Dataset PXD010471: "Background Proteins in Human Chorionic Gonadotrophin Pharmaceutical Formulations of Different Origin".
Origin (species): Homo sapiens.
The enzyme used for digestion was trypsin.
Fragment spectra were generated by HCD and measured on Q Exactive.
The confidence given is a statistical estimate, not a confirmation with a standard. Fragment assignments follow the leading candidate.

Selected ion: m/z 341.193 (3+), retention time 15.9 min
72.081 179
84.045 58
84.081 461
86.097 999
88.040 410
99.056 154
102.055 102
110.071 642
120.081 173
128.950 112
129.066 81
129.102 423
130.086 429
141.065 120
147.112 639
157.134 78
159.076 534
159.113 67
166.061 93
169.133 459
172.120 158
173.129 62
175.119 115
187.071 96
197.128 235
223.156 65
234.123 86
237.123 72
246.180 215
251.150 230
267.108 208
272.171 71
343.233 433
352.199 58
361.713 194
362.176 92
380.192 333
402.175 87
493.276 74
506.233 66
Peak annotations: 72.081 imm(V); 84.045 imm(E-H2O); 84.081 imm(K-NH3); 86.097 imm(L/I); 88.040 a1; 102.055 imm(E); 110.071 imm(H); 129.102 y1-H2O; 130.086 y1-NH3; 147.112 y1; 159.076 a2; 169.133 internal PV-CO; 172.120 y3 2+; 187.071 b2; 197.128 internal PV; 223.156 internal LH-CO; 246.180 y2; 251.150 internal LH; 267.108 internal HE; 343.233 y3; 361.713 y6 2+; 380.192 internal LHE; 493.276 internal LHEI
Likeliest peptide: DALHEIPVK
Certainty: 99%
Runners-up: -
Molecular formula: C46H76N12O14; From protein: Insulin-like growth factor-binding protein 7 (IGFBP7, Q16270); Species: Homo sapiens; Cleavage: one end was not made by the enzyme